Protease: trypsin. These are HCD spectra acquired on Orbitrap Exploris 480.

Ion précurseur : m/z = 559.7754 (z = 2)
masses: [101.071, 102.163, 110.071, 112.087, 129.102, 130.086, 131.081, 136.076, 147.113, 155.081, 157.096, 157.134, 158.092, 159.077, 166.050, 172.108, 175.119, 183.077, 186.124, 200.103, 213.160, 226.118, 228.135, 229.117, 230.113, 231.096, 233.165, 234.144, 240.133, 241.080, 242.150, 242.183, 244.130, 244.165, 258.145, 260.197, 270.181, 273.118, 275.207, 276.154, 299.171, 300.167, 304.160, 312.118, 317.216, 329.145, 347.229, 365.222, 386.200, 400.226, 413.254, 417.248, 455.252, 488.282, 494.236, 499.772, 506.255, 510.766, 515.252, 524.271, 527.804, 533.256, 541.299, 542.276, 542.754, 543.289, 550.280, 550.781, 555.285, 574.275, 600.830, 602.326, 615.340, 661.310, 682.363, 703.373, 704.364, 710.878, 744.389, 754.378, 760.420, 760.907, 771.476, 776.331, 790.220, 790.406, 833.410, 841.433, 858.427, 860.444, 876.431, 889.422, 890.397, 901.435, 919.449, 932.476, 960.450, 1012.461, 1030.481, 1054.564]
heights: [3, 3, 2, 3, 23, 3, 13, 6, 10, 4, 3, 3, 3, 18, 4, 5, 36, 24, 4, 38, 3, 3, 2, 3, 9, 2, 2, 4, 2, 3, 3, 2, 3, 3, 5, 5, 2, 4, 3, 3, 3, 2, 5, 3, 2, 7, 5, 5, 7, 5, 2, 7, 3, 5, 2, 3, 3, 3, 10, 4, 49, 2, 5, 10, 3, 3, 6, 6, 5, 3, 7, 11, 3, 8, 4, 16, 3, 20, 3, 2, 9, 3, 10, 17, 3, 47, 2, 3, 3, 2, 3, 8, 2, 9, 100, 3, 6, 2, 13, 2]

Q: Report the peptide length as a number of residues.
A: 10 residues.

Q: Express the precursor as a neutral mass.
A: Computed: 1117.536 Da. Method: (m/z − 1.00728) × 2.

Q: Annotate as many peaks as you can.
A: 101.071 is Q immonium, 112.087 is R-NH3 immonium, 158.092 is y1-NH3+, 172.108 is a2+, 175.119 is y1+, 183.077 is b2-NH3+, 200.103 is b2+, 299.171 is int NAI, 304.160 is y2+, 312.118 is b3-NH3+, 329.145 is b3+, 417.248 is y3+, 488.282 is y4+, 515.252 is y9-H2O++, 602.326 is y5+, 703.373 is y6+, 790.406 is y7+, 901.435 is y8-H2O+, 919.449 is y8+, 1030.481 is y9-NH3+

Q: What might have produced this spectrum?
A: AQESTNAIER
Chance of being right: 0.99
Not ruled out: -

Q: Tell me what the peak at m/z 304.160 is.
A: m/z: 304.160 | Ion: y2+ | Description: the last 2 residues (ER), charge 1+

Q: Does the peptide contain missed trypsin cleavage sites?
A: No missed cleavages.

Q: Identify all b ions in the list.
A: b2 and b3.

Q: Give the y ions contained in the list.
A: y1, y2, y3, y4, y5, y6, y7 and y8.